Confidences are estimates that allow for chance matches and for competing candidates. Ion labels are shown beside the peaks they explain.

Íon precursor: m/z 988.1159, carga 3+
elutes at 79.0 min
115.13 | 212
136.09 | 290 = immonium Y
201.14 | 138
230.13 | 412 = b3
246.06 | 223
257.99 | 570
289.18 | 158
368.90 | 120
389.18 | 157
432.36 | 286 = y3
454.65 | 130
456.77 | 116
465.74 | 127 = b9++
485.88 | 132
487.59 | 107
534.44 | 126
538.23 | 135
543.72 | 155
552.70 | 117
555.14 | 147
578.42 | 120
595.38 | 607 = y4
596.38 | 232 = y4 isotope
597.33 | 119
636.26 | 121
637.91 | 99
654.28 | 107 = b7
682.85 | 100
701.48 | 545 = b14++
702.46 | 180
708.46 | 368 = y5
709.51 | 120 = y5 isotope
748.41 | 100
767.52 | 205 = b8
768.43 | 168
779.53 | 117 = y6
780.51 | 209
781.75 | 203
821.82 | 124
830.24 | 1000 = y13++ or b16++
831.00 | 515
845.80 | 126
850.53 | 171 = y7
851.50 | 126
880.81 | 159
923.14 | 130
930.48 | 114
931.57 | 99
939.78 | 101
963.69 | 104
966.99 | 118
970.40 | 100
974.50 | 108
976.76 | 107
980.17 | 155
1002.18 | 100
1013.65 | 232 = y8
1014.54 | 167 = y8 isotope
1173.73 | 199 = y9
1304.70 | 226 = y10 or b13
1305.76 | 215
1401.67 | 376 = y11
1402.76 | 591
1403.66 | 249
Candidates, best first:
1) GATSHTVIYSSAEPC[Carbamidomethyl]PMC[Carbamidomethyl]YAAIYWAR, 99%
Intensity explained: 44%
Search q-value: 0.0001
Observed mass: 2961.326 Da

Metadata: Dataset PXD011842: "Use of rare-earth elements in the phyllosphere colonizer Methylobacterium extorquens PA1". Sample: Methylorubrum extorquens PA1. Sample conditions: strain: PA1; material: bacterial cells; setting: in planta (Arabidopsis thaliana phyllosphere). The peptides result from digestion with trypsin. The instrument was Orbitrap Fusion, and the fragmentation method was HCD. Fragment tolerance: 0.5 m/z.